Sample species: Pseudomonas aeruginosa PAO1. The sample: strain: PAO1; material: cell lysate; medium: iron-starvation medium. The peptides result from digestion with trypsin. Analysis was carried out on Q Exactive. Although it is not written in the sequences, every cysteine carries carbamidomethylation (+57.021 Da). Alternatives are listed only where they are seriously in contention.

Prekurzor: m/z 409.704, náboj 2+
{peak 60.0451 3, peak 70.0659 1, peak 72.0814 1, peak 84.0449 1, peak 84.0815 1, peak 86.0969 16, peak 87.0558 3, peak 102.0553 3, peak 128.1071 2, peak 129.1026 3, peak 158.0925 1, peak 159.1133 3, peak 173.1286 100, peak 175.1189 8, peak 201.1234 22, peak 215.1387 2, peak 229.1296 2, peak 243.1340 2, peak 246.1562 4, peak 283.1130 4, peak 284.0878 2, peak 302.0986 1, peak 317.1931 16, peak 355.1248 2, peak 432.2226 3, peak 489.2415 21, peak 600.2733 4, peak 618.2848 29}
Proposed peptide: SLEGDAAR - 99%
Molecular formula: C32H55N11O14 | Calculated monoisotopic mass: 817.3930 Da | Protein match: Heme-transport protein, PhuT (phuT, Q9HV90) | Residues: 229-236 | Taxon: Pseudomonas aeruginosa
Annotation: a_2 173.13; y_6 618.28; b_2 201.12; y_5 489.24; imm. L/I 86.10; y_3 317.19; y_1 175.12; y_2 246.16; y_6-18 600.27; imm. E 102.06; y_4 432.22; a_1 60.05; int LE 243.13; int LE-28 215.14; y_2-17 229.13; int EGD-18 284.09; y_1-17 158.09; imm. E-18 84.04; int EGD 302.10